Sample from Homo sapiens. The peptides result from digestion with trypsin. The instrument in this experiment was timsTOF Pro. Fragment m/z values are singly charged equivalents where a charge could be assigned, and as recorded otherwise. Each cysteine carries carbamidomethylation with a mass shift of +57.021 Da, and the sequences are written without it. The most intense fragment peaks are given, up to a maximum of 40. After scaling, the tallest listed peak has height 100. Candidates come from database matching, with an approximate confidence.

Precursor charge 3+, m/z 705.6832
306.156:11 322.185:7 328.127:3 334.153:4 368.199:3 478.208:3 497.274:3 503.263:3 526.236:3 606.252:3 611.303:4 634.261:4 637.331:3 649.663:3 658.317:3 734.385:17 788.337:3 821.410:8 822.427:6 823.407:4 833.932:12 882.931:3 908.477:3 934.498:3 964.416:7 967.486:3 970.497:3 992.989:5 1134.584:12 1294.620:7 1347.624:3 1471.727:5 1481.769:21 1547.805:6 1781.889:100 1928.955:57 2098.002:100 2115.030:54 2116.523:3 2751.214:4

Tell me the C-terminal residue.
Arginine, written R.

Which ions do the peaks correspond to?
| m/z | ion |
|---|---|
| 322.185 | y2 +FR |
| 637.331 | y5 +VTD |
| 734.385 | y6 +P |
| 821.410 | y7 +S |
| 934.498 | y8 +L |
| 1134.584 | y10 +AE |
| 1481.769 | y13 +PIH |
| 833.932 | y15 2+ +GQ |
| 1781.889 | y16 +N(+0.98) |
| 1928.955 | y17 +F |
| 334.153 | b2 +WF |
| 634.261 | b5 +N(+0.98)GQ |
| 1294.620 | b11 |
| 882.931 | y16-NH3 2+ |
| 964.416 | b8-NH3 |
| 306.156 | a2 |
| 2115.030 | precursor |

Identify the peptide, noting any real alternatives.
WFN(+0.98)GQPIHAELSPVTDFR, very high

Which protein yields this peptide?
Splicing factor U2AF 35 kDa subunit (U2AF1, Q01081), residues 134 to 151.

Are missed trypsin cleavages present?
No site was missed.

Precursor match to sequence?
The theoretical m/z is 705.6813, which gives an error of +2.7 ppm.